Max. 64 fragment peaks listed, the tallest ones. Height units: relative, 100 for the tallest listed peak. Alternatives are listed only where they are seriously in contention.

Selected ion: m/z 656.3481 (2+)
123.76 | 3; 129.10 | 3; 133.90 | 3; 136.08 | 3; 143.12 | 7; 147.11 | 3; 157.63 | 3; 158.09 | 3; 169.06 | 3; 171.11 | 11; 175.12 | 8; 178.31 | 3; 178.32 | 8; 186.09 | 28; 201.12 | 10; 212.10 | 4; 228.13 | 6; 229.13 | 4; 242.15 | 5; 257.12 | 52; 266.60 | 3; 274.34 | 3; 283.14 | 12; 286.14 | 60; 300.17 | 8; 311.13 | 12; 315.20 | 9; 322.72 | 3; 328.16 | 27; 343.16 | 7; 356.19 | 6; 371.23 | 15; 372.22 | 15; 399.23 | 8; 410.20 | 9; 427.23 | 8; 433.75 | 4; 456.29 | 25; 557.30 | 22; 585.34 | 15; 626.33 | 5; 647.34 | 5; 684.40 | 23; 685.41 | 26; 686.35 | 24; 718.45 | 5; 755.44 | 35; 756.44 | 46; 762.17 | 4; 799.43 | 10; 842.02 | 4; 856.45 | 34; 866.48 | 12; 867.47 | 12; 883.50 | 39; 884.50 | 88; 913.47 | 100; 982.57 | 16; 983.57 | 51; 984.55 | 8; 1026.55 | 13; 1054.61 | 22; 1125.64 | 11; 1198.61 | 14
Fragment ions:
147.11  y1
315.20  y3
372.22  y4
557.30  y6
686.35  y7
799.43  y8
856.45  y9
913.47  y10
1026.55  y11
1198.61  y13
171.11  b2
286.14  b3
129.10  y1-H2O
201.12  y2-NH3
143.12  a2
647.34  precursor-H2O^2+
228.13  int(LGG)
283.14  int(QGP)
343.16  int(GDLG)
Call: LGDLGGLEGQGPAK, 0.99
Modified residues: none
Chemical formula: C56H94N16O20
Share of listed intensity explained: 35%
Bonds covered: 11 of 13
Order not shown by the fragments: G9-Q10, P12-A13
Likely co-fragmented peptide: ANAAVQAVEPLAR [z=2] - y1 175.12, b2 186.09, b3 257.12, b4 328.16, b5 427.23, y4 456.29, y5 585.34, y6 684.40, y7 755.44, y8 883.50, y9 982.57

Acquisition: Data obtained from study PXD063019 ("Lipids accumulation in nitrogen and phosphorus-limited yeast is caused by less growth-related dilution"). Species listed for the study: Yarrowia lipolytica and Rhodotorula toruloides. Recorded for this sample: strain: IFO0880; material: cells; method: label-free data-dependent acquisition, Orbitrap Fusion Lumos. The protein sample was treated with trypsin for digestion. Fragmentation = HCD.